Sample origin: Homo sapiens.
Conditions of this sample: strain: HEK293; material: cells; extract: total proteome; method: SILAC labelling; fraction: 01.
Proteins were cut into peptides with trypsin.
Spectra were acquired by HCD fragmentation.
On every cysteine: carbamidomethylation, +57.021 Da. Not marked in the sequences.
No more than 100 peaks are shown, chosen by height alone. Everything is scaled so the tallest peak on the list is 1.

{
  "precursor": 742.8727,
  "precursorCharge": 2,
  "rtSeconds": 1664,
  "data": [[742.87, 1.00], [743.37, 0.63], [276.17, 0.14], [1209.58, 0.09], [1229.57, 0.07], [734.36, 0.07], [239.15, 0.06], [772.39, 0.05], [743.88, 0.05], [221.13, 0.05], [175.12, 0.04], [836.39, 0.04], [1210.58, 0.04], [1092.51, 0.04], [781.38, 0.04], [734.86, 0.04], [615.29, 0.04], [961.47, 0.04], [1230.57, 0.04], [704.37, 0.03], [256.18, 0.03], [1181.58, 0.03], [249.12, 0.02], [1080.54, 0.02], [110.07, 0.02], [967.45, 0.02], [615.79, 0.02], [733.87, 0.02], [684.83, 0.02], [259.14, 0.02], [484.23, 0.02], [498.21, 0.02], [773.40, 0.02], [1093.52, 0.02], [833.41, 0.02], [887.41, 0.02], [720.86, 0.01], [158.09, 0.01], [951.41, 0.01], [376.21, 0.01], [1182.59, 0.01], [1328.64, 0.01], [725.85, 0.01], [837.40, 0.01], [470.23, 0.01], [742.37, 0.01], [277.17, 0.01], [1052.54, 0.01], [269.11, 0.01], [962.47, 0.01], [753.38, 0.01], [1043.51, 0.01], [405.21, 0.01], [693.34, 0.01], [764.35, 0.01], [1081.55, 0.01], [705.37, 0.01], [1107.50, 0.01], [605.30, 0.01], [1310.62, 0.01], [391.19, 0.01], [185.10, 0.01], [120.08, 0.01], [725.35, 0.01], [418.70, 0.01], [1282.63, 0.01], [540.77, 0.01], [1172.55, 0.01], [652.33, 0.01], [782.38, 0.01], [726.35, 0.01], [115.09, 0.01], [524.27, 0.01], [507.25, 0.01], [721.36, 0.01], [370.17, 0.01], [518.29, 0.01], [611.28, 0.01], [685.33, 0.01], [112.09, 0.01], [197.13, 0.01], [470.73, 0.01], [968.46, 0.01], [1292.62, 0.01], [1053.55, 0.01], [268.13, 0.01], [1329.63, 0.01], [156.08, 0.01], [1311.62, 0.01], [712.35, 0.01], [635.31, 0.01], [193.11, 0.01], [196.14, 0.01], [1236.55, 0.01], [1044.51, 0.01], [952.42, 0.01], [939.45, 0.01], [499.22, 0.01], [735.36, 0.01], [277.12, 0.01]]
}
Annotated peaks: 742.87: precursor^2, 743.37: precursor^2 isotope, 276.17: y2, 1209.58: b9, 1229.57: y9, 734.36: precursor-17^2, 239.15: b2-17, 743.88: precursor^2 2nd isotope, 175.12: y1, 1210.58: b9 isotope, 1092.51: y8, 781.38: b6, 734.86: precursor-17^2 isotope, 615.29: y9^2, 961.47: y7, 1230.57: y9 isotope, 704.37: y5, 256.18: b2, 1181.58: a9, 1080.54: b8, 110.07: H immonium, 967.45: b7, 615.79: y9^2 isotope, 733.87: precursor-18^2, 684.83: y10-17^2, 259.14: y2-17, 484.23: b7^2, 1093.52: y8 isotope, 833.41: y6, 158.09: y1-17, 376.21: b3-17, 1182.59: a9 isotope, 277.17: y2 isotope, 1052.54: a8, 269.11: HM internal, 962.47: y7 isotope, 753.38: a6, 405.21: y3, 693.34: y10^2, 764.35: b6-17, 1081.55: b8 isotope, 705.37: y5 isotope, 605.30: b9^2, 1310.62: b10, 391.19: b6^2, 1282.63: a10, 540.77: b8^2, 652.33: b5, 782.38: b6 isotope, 524.27: b4, 507.25: b4-17, 518.29: y4, 685.33: y10-17^2 isotope, 112.09: R-17 immonium, 968.46: b7 isotope, 1292.62: b10-18, 1053.55: a8 isotope, 1311.62: b10 isotope, 635.31: b5-17, 735.36: precursor-17^2 2nd isotope
Leading candidate: VRHMQEWLETR (very high)
Mods: none
Chemical formula: C64H101N21O18S
Theoretical neutral mass: 1483.7354 Da
Backbone bonds with an ion: 10 of 10
Protein: Acylphosphatase-1 (ACYP1, P07311)
Residues whose order the peaks leave open: none